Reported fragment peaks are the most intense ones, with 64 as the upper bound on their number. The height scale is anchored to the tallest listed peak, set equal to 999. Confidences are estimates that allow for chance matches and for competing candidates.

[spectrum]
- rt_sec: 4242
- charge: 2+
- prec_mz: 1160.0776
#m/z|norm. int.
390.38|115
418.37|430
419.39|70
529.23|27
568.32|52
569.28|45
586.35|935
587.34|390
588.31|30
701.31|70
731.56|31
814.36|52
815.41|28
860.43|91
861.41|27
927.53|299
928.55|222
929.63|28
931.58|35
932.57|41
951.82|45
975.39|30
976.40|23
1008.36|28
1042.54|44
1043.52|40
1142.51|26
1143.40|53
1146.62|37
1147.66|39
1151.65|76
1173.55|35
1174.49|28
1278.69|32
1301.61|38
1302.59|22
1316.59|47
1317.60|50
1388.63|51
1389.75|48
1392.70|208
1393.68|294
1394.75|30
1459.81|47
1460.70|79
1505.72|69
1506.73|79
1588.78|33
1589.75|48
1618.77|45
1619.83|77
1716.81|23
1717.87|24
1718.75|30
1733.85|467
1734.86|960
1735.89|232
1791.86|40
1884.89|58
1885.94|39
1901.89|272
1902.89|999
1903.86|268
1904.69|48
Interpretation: (tmtpro)-IPSEEASQMDLLDGPGAER
Estimated probability: 99%
Not ruled out: nothing close
Modifications: a TMTpro tag on the N-terminus
Elemental formula: C91[13C]7H160N24[15N]2O36S
Precursor mass error: +0.9 ppm
Source protein: ALK tyrosine kinase receptor (ALK, Q9UM73)
Residues: 293-311
Measured neutral mass: 2318.141 Da
Labelled peaks: a1 (390.38), b1 (418.37), b1 isotope (419.39), y5 (529.23), y6-H2O (568.32), y6 (586.35), y6 isotope (587.34), y7 (701.31), b4 (731.56), y8 (814.36), y8 isotope (815.41), b5 (860.43), b5 isotope (861.41), y9 (927.53), y9 isotope (928.55), b6 (931.58), y10 (1042.54), b8 (1146.62), y11 (1173.55), y11 isotope (1174.49), y12 (1301.61), y12 isotope (1302.59), y13 (1388.63), y13 isotope (1389.75), b10 (1392.70), y14 (1459.81), b11 (1505.72), b11 isotope (1506.73), y15 (1588.78), b12 (1618.77), b13-NH3 (1716.81), b13 (1733.85), y18-NH3 (1884.89), y18-NH3 isotope (1885.94), y18 (1901.89)

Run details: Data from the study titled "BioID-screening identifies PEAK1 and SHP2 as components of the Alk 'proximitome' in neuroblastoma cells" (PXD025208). Species of origin: Homo sapiens. Streptavidin pull-down of biotinylated proteins, on-bead LysC/trypsin digestion, TMTpro 16-plex labelling, high-pH reversed-phase fractionation into 5 fractions; nanoLC C18 on Orbitrap Fusion Lumos, SPS-MS3 reporter quantitation. The sample: strain: neuroblastoma cell line expressing inducible ALK-BirA*; material: cells; extract: streptavidin pull-down of biotinylated proteins. Digestion enzyme: trypsin. Acquired on Orbitrap Fusion Lumos with CID. Fragment tolerance: 0.5 m/z.